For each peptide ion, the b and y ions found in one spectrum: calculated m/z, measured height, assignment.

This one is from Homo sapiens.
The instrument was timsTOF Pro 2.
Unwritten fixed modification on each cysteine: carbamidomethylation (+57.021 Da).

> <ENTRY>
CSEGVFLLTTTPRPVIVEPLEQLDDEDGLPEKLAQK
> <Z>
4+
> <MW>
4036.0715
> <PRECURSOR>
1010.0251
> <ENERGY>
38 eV
[248.0699, 31%] "b2"
[434.1340, 67%] "b4"
[492.2979, 97%] "y9++"
[533.2025, 100%] "b5"
[614.3326, 33%] "y11++"
[671.8461, 74%] "y12++"
[680.2708, 61%] "b6"
[793.3549, 17%] "b7"
[813.4829, 31%] "y7"
[906.4390, 39%] "b8"
[1288.1787, 16%] "y23++"

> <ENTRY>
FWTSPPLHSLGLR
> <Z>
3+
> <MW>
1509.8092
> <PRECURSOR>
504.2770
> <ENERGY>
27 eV
[334.1550, 5%] "b2"
[341.7034, 28%] "y6++"
[345.2245, 20%] "y3"
[398.2454, 28%] "y7++"
[446.7718, 26%] "y8++"
[458.3085, 20%] "y4"
[495.2982, 100%] "y9++"
[538.8142, 19%] "y10++"
[545.3406, 35%] "y5"
[682.3777, 13%] "y12++"
[682.3995, 13%] "y6"
[795.4835, 20%] "y7"
[892.5363, 28%] "y8"
[989.5891, 10%] "y9"

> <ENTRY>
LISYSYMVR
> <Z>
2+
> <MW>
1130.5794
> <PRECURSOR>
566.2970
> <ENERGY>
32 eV
[227.1754, 37%] "b2"
[314.2074, 21%] "b3"
[405.2278, 11%] "y3"
[564.3028, 22%] "b5"
[568.2912, 28%] "y4"
[655.3232, 22%] "y5"
[818.3865, 18%] "y6"
[905.4186, 100%] "y7"
[1018.5026, 19%] "y8"

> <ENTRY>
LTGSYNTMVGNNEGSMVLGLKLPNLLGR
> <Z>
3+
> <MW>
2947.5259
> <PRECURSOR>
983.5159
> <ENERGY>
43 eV
[359.1925, 75%] "b4"
[455.7953, 80%] "y8++"
[458.3085, 71%] "y4"
[522.2559, 31%] "b5"
[540.8480, 42%] "y10++"
[597.3901, 45%] "y11++"
[636.2988, 52%] "b6"
[669.4042, 58%] "y6"
[737.3464, 15%] "b7"
[782.4883, 35%] "y7"
[848.9926, 83%] "y16++"
[910.5833, 42%] "y8"
[963.0355, 40%] "y18++"
[967.4553, 34%] "b9"
[991.5462, 86%] "y19++"
[1041.0804, 100%] "y20++"
[1106.6007, 80%] "y21++"
[1157.1245, 42%] "y22++"
[1193.7728, 52%] "y11"
[1214.1460, 63%] "y23++"
[1252.5626, 17%] "b12"
[1292.8413, 45%] "y12"
[1295.6776, 71%] "y24++"

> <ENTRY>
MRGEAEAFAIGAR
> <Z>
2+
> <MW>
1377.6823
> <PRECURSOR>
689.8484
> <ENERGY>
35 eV
[288.1489, 66%] "b2"
[303.1775, 28%] "y3"
[345.1703, 14%] "b3"
[416.2616, 33%] "y4"
[474.2129, 13%] "b4"
[634.3671, 50%] "y6"
[674.2927, 28%] "b6"
[745.3298, 74%] "b7"
[834.4468, 100%] "y8"
[892.3982, 36%] "b8"
[905.4839, 38%] "y9"
[963.4353, 33%] "b9"
[1076.5193, 37%] "b10"
[1091.5480, 28%] "y11"

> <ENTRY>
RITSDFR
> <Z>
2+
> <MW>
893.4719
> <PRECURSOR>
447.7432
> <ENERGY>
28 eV
[322.1874, 100%] "y2"
[458.2722, 15%] "b4"
[524.2463, 9%] "y4"
[573.2991, 37%] "b5"
[625.2940, 31%] "y5"
[720.3675, 8%] "b6"
[738.3781, 12%] "y6"

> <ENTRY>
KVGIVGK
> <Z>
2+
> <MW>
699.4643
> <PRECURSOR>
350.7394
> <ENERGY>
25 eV
[303.2027, 100%] "y3"
[416.2867, 46%] "y4"
[473.3082, 88%] "y5"
[554.3661, 20%] "b6"
[572.3766, 43%] "y6"